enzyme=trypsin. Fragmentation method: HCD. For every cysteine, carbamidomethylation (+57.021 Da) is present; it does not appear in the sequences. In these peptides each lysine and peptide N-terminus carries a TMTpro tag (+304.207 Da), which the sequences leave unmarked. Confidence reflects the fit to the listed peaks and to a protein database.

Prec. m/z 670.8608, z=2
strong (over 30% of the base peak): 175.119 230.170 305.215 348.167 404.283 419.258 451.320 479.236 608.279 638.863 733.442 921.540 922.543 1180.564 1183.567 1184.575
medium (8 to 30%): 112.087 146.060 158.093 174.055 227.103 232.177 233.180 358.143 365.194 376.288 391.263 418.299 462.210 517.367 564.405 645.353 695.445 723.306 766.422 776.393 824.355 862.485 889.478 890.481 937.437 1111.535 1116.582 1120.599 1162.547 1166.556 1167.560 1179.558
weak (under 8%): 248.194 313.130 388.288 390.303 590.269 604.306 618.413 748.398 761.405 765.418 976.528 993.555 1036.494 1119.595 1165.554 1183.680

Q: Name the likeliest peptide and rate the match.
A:
- VITDENW(+3.99)R - 0.90

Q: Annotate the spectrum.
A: immonium R-NH3 112.087 | y1-NH3 158.093 | y1 175.119 | tag ion 305.215 | y2-NH3 348.167 | y2 365.194 | a1 376.288 | b1 404.283 | y3-NH3 462.210 | y3 479.236 | b2 517.367 | y4-H2O 590.269 | y4 608.279 | b3 618.413 | y5 723.306 | b4 733.442 | y6 824.355 | b5 862.485 | y7 937.437 | b6 976.528

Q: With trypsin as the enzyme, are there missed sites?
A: No site was missed.

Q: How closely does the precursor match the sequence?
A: The deviation from the calculated m/z of 670.8601 is +1.0 ppm.

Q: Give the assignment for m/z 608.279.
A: At m/z 608.279: y4, corresponding to the last 4 residues (ENWR), charge 1+.

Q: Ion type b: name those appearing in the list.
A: b1, b2, b3, b4, b5 and b6.